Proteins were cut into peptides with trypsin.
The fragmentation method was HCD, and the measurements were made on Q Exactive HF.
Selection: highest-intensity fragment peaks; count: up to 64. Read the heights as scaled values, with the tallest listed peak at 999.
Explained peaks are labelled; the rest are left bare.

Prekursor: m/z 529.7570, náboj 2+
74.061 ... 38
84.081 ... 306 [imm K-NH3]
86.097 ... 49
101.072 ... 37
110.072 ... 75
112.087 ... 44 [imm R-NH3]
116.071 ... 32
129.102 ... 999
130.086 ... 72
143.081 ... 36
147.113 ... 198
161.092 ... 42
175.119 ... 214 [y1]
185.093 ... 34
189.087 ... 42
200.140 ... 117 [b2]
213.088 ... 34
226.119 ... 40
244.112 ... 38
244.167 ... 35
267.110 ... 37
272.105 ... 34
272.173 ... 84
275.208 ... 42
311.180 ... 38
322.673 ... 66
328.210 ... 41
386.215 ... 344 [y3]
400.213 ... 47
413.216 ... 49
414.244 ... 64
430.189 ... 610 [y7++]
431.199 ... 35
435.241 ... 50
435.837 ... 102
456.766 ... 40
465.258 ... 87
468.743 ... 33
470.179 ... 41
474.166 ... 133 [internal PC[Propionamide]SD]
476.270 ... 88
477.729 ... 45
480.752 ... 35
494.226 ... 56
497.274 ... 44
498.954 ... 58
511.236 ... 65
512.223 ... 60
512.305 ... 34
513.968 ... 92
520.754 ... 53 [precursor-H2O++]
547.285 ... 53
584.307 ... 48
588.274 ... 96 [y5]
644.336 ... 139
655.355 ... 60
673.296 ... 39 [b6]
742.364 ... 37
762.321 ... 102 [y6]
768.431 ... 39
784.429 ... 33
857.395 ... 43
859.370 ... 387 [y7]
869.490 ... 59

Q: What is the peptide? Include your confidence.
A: AKPC[Propionamide]SDPNR
Reliability: 90%
Other possibilities: none

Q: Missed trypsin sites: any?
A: There are none.